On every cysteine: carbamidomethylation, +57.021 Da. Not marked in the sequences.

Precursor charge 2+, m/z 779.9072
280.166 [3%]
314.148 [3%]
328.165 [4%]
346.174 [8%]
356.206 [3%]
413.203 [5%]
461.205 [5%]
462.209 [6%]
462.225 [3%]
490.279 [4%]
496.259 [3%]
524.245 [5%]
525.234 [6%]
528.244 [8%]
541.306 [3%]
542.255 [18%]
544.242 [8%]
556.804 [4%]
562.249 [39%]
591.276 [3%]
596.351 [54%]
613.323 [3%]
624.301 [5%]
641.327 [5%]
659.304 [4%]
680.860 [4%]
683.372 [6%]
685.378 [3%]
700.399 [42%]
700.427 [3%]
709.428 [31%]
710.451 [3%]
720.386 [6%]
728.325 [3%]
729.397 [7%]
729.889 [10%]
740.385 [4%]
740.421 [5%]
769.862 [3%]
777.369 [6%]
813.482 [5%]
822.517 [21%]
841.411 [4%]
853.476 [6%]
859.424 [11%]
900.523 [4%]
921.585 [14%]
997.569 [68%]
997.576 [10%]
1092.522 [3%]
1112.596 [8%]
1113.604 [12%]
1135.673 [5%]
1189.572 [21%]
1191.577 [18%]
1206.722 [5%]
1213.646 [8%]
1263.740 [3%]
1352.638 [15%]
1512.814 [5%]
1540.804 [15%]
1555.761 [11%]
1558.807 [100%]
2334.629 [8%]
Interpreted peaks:
b3-H2O 328.165
b3 346.174
int DPSI 413.203
int PFTD 461.205
y9-H2O^2 490.279
b5-H2O 544.242
y10^2 556.804
b5 562.249
b6 659.304
y12^2 680.860
y6-NH3 683.372
y6 700.399
y13-H2O^2 720.386
b7-H2O 728.325
y13^2 729.397
y7 813.482
b8-H2O 841.411
b8 859.424
y8 900.523
y9 997.569
y10 1112.596
y11 1213.646
parent 1558.807
Assignment: TPFTDPSIPSLVER
Chance of being right: 99%
Also possible: none
Elemental formula: C70H111N17O23
Calculated mass: 1557.8039 Da
Error: -2.6 ppm
Matched intensity: 49%
Backbone bonds with an ion: 8 of 13
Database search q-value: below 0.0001
Organism: Schizosaccharomyces pombe
Residues the ladder does not order: P9-R14

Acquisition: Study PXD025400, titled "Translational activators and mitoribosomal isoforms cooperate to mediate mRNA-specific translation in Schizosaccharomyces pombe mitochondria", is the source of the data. Sample from Schizosaccharomyces pombe 927. Experimental condition: material: mitochondria; extract: anti-cMyc immunoprecipitate. Protease for the digest: trypsin. The mass spectrometer used for acquisition was timsTOF Pro.